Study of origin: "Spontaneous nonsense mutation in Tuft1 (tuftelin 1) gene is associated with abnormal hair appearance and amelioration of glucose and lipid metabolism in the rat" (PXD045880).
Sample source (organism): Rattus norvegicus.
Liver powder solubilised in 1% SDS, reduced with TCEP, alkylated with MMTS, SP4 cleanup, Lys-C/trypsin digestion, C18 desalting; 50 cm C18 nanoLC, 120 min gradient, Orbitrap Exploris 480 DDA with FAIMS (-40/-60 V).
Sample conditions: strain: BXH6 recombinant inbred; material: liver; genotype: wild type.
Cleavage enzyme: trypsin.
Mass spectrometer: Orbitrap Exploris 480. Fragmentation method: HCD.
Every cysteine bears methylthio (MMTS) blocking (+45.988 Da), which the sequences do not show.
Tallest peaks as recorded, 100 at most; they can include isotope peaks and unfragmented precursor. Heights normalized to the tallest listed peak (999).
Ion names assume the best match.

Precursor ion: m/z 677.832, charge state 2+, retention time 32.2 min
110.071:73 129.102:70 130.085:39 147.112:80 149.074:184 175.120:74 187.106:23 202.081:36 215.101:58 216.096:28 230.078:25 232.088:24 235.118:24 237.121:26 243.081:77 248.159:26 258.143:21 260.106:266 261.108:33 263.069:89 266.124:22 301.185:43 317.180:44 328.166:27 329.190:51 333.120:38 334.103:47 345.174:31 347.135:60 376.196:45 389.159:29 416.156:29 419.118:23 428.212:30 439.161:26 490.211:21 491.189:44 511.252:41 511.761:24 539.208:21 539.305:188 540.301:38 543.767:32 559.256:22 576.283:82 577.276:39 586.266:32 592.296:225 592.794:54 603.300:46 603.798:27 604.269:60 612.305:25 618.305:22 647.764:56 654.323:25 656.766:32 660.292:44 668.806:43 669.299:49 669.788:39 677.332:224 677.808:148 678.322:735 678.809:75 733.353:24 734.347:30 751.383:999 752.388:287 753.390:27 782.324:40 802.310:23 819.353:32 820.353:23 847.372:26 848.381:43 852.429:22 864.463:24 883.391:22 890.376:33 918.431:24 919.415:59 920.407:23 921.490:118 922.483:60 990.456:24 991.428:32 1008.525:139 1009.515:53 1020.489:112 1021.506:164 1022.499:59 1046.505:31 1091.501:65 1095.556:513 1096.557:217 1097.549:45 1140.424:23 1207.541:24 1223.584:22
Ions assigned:
| m/z | ion |
|---|---|
| 175.120 | y1 |
| 539.305 | y5 |
| 654.323 | y6 |
| 751.383 | y7 |
| 376.196 | y7^2 |
| 864.463 | y8 |
| 921.490 | y9 |
| 1008.525 | y10 |
| 1095.556 | y11 |
| 612.305 | y12^2 |
| 260.106 | b2 |
| 347.135 | b3 |
| 491.189 | b5 |
| 604.269 | b6 |
| 734.347 | y7-17 |
| 603.300 | y12-18^2 |
| 243.081 | b2-17 |
| 416.156 | b4-18 |
| 586.266 | b6-18 |
| 576.283 | a6 |
| 216.096 | QS internal |
| 230.078 | DGG internal |
| 258.143 | SGI internal |
| 345.174 | SSGI internal |
| 577.276 | PDGGHI internal |
| 110.071 | immonium H |
| 261.108 | b2 isotope |
| 603.798 | y12-18^2 isotope |
| 752.388 | y7 isotope |
| 753.390 | y7 2nd isotope |
| 1096.557 | y11 isotope |
Sequence: MQSSGIPDGGHIR
Estimated confidence: 99%
Mods: none | Formula: C55H91N19O19S | Monoisotopic mass: 1353.6459 Da | Backbone bonds with an ion: 9 of 12 | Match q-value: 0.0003 | Protein: E3 ubiquitin-protein ligase UBR4 (Ubr4, Q2TL32) | Taxon: Rattus norvegicus | Measured neutral mass: 1353.649 Da | Order not fixed by the main ion series: G9-I12